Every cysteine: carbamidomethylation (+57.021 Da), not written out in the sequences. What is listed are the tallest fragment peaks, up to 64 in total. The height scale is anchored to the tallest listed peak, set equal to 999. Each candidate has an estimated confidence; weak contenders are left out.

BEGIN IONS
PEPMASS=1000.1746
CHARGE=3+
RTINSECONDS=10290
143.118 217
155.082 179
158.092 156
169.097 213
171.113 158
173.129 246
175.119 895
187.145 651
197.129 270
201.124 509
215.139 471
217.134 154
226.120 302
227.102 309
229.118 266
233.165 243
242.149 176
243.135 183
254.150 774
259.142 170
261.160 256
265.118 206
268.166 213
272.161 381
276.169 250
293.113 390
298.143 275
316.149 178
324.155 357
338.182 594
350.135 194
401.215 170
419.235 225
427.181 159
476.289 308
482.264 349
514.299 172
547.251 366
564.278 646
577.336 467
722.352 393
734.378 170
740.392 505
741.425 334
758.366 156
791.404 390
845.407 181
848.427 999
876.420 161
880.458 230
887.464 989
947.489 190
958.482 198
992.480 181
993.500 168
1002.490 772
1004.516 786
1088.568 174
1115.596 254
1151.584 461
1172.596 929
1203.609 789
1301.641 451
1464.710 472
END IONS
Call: GTLFLPPEPGPFPGIVDIFGVGGGLPEYR
How sure: 90%
Also possible: none close
Chemical formula: C144H212N32O38
Monoisotopic mass: 2997.5640 Da
Matched intensity: 36%
Bonds covered: 10 of 28
From protein: Acyl-CoA thioesterase 2 (LOC101092274, A0ABI8A1C5)
Location: 184-212
Observed mass: 2997.502 Da
Order not fixed by the main ion series: G1-L3, F4-I18, G24-L25, P26-E27
Peak assignments:
175.119 y1
338.182 y2
564.278 y4
734.378 y6
791.404 y7
848.427 y8
947.489 y9
1004.516 y10
1151.584 y11
272.161 b3
158.092 y1-NH3
547.251 y4-NH3
254.150 b3-H2O
401.215 b4-H2O
514.299 b5-H2O
1088.568 b11-H2O
268.166 int(PGI)
324.155 int(PPE)
482.264 int(PGIVD)
Further peaks fit a co-eluting peptide: TLSSSTQASIEIDSLYEGIDFYTSITR, charge 3, m/z 999.85; its peaks: b2 215.139, y2 276.169, y6 740.392, y7 887.464, y8 1002.490, y10 1172.596, y11 1301.641, y12 1464.710

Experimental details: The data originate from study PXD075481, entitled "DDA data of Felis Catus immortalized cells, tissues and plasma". The sample material stems from Felis catus. Sample details: material: brain tissue; health: healthy. The protein sample was treated with trypsin for digestion. Recorded with HCD fragmentation (instrument: Q Exactive HF).